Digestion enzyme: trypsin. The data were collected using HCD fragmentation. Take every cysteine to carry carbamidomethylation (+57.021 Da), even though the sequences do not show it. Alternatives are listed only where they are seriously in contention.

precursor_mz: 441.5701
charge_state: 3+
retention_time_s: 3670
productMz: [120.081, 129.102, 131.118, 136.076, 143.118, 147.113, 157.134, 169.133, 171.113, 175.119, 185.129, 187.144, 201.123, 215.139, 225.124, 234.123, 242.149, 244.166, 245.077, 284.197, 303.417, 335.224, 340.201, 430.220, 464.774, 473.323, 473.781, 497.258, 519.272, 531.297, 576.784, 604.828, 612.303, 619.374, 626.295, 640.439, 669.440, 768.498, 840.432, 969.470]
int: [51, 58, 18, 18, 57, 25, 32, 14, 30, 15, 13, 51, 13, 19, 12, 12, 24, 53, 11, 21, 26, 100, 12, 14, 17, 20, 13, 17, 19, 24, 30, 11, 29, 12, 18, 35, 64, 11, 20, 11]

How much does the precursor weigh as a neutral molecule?
Using (m/z − 1.00728) × 3, the mass is 1321.688 Da.

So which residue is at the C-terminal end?
Lysine, written K.

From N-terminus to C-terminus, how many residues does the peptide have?
11 residues in total.

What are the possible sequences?
#1 NFDEVVKDKTK (99%)

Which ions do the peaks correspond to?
[(120.081, "imm(F)"), (129.102, "y1-H2O"), (147.113, "y1"), (234.123, "a2"), (464.774, "y8-H2O++"), (473.781, "y8++"), (531.297, "y9++"), (604.828, "y10++"), (619.374, "y5")]